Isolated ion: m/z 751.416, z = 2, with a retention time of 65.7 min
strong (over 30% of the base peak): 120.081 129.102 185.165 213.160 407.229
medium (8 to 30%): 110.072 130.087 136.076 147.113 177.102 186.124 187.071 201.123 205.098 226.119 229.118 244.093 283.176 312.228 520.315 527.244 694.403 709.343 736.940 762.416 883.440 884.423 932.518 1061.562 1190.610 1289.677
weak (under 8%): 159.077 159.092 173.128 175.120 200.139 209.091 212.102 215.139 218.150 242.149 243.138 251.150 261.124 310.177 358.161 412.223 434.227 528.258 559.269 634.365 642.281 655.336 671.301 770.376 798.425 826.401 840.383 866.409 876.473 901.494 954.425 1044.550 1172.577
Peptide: LVVEEGLNQLPYK
Match confidence: near certain, 99%
PTMs: none; Formula: C69H112N16O21; Calculated mass: 1500.8188 Da; Source protein: Uracil phosphoribosyltransferase homolog (Uprt, B1AVZ0); Residues: 147-159; Organism: Mus musculus
Peak annotations: y1 (147.113); y2 (310.177); y3 (407.229); y4 (520.315); y6 (762.416); y8 (932.518); y9 (1061.562); y10 (1190.610); y11 (1289.677); b2 (213.160); b3 (312.228); y1-18 (129.102); y1-17 (130.087); a2 (185.165); internal EG-28 (159.077); internal EG (187.071); internal VE-28 (201.123); internal VE (229.118); internal QL (242.149); internal PY (261.124); internal VEE (358.161); immonium Y (136.076)

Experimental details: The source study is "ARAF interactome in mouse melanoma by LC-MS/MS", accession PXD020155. This one is from Mus musculus. Experimental condition: strain: NRAS-mutated mouse melanoma cells; material: cultured melanoma cells; medium: HAM F-12 with 10% fetal bovine serum; extract: anti-ARAF immunoprecipitation, on-bead tryptic digest. Proteolysis was carried out with trypsin. Tandem mass spectra were obtained on Q Exactive HF-X by means of HCD fragmentation.